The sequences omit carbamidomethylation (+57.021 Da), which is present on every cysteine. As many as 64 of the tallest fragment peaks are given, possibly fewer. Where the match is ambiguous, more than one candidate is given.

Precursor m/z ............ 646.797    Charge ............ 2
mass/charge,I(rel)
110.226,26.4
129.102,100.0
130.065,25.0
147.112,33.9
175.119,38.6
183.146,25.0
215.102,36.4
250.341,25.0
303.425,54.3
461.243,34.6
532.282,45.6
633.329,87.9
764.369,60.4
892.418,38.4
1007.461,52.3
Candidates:
1. ADVDQMTAAGASR (0.99)
Theoretical neutral mass: 1291.5827 Da; Explained intensity: 58%; Bonds covered: 7 of 12; Protein: Deoxyribose-phosphate aldolase (deoC, A0ABM5M2S3); Position in protein: 189-201; Residues whose order the peaks leave open: A1-V3, A9-S12
Annotation: 175.119 (y1), 215.102 (int. DV), 461.243 (y5), 532.282 (y6), 633.329 (y7), 764.369 (y8), 892.418 (y9), 1007.461 (y10)

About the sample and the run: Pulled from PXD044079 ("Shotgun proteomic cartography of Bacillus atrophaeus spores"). Origin (species): Bacillus atrophaeus ATCC 9372. Proteolysis was carried out with trypsin. MS/MS acquired on Q Exactive HF.